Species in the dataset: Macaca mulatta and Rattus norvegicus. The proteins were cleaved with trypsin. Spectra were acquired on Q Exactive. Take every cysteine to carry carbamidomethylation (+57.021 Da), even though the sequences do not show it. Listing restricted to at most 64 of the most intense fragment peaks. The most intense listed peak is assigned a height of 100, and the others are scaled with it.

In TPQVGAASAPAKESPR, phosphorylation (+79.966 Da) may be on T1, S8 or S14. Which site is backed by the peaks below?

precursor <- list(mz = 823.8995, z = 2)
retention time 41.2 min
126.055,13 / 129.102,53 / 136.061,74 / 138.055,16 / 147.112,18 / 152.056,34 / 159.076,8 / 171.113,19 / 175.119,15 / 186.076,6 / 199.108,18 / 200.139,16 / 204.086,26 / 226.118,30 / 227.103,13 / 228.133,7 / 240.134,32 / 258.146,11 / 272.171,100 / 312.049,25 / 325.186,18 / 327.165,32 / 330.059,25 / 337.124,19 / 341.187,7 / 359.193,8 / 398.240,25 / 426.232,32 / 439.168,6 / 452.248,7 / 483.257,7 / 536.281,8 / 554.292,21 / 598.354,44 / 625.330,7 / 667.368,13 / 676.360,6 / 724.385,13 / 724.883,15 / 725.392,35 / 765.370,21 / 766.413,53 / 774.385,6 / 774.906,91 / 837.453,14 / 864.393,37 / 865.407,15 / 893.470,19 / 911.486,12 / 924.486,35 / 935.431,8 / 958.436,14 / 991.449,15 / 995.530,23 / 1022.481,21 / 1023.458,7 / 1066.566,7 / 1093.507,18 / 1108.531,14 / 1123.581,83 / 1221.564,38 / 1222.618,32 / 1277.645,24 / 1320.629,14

y(3) at 439.168, y(7) at 864.393 and y(8) at 935.431 can be explained by S14 but not by S8. Agreement with b(3) at 327.165, y(7) at 864.393 and y(12) at 1221.564 is found for S14 but not for T1. Site: S14. Peptide: TPQVGAASAPAKES[Phospho]PR.

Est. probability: 99%
Peak identities: 272.171 (y(2)); 774.906 (prec-H3PO4(2+)); 1123.581 (y(12)-H3PO4); 766.413 (y(7)-H3PO4); 1221.564 (y(12)); 864.393 (y(7)); 924.486 (y(9)-H3PO4); 240.134 (int(APA)); 327.165 (b(3)); 426.232 (b(4)); 226.118 (int(PQ)); 398.240 (a(4)); 1277.645 (b(14)-H3PO4); 995.530 (y(10)-H3PO4); 1022.481 (y(9)); 554.292 (b(6)); 171.113 (a(2)); 1093.507 (y(10)); 199.108 (b(2)); 325.186 (int(PQV)); 200.139 (int(AK)); 724.883 (y(15)-H3PO4(2+)+i); 175.119 (y(1)); 1320.629 (y(13)); 837.453 (y(8)-H3PO4); 724.385 (y(15)-H3PO4(2+)); 258.146 (int(KE)); 536.281 (b(6)-H2O); 935.431 (y(8)); 159.076 (int(AS)); 625.330 (b(7)); 1066.566 (y(11)-H3PO4); 483.257 (b(5)); 341.187 (y(3)-H3PO4); 228.133 (int(QV)); 439.168 (y(3))